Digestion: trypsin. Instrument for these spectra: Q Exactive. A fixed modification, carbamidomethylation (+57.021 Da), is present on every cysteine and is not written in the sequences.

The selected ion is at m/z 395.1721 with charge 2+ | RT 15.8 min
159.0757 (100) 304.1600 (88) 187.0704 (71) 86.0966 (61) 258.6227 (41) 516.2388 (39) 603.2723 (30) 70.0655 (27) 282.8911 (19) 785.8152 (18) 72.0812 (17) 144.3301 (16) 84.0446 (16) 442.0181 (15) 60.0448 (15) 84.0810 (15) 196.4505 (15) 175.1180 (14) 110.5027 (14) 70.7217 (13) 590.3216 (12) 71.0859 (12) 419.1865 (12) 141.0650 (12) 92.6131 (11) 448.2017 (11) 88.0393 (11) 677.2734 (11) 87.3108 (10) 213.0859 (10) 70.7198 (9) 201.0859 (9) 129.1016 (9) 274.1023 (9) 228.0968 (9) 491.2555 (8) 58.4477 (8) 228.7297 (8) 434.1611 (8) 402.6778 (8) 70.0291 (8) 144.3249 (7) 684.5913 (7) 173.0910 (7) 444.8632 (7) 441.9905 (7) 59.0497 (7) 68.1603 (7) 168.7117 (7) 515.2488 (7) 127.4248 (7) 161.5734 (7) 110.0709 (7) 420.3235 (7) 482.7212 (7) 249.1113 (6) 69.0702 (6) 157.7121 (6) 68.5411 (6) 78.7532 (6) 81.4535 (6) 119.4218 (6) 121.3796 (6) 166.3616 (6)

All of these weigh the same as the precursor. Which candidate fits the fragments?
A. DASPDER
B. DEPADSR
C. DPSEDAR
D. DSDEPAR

DASPDER (A).

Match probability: 98%
Fragment matches:
mz,ion
175.1180,y1
304.1600,y2
419.1865,y3
516.2388,y4
258.6227,y4++
603.2723,y5
187.0704,b2
274.1023,b3
88.0393,a1
159.0757,a2
213.0859,internal PD
60.0448,imm(S)
70.0655,imm(P)
84.0446,imm(E-H2O)